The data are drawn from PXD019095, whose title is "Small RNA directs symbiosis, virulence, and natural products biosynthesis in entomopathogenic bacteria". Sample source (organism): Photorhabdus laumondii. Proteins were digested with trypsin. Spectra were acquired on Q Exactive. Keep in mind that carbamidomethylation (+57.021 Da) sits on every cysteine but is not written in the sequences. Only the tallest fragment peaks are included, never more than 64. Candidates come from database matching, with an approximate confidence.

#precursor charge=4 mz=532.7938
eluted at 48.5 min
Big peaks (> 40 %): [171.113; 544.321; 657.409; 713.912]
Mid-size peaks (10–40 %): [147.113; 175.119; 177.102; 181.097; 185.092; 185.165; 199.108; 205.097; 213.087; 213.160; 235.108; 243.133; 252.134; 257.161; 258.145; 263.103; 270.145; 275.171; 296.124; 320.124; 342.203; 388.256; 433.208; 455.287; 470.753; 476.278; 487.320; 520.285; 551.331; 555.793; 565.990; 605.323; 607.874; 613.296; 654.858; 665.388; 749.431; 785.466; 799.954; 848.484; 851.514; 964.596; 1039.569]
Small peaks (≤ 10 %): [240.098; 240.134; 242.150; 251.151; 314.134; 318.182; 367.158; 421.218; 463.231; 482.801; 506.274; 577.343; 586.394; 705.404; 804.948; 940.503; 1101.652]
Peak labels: y1 at 147.11 | b2 at 171.11 | internal-GF-CO at 177.10 | internal-PT-H2O at 181.10 | internal-DP-CO at 185.09 | internal-PT at 199.11 | internal-GF at 205.10 | internal-DP at 213.09 | internal-FD-CO at 235.11 | internal-LQ at 242.15 | internal-LH at 251.15 | internal-PTA-H2O at 252.13 | y2-H2O at 257.16 | y2-NH3 at 258.15 | internal-FD at 263.10 | internal-PTA at 270.15 | y2 at 275.17 | internal-DPT-H2O at 296.12 | internal-DPT at 314.13 | b3 at 318.18 | internal-GFD at 320.12 | y3 at 388.26 | b4 at 433.21 | internal-PDLH at 463.23 | y13 3+ at 476.28 | y9 2+ at 482.80 | y4 at 487.32 | y10 2+ at 551.33 | y16 3+ at 565.99 | y5 at 586.39 | y11 2+ at 607.87 | b6-H2O at 613.30 | y12 2+ at 665.39 | y13-NH3 2+ at 705.40 | y13 2+ at 713.91 | y14 2+ at 749.43 | y15 2+ at 799.95 | y16 2+ at 848.48 | y8 at 851.51 | y9 at 964.60 | y10 at 1101.65
Likeliest peptide: LGFDPTAPDLHLGHAVVLQK
Confidence in the match: near certain
PTMs: none; Theoretical neutral mass: 2127.1477 Da; Error: -0.7 ppm; Share of listed intensity explained: 66%; Protein: Tyrosine--tRNA ligase 2 (tyrS2, Q7N9W0); Position in protein: 39-58; Taxon: Photorhabdus laumondii; Observed mass: 2127.146 Da; Stretches of unproven order: L1-G2, G13-A15
Probably co-isolated: LVLEVQQQLGGGVVR/3 at m/z 532.31, with y1 at 175.12 | b2 at 213.16 | b4 at 455.29 | y6 at 544.32 | y7 at 657.41 | y8 at 785.47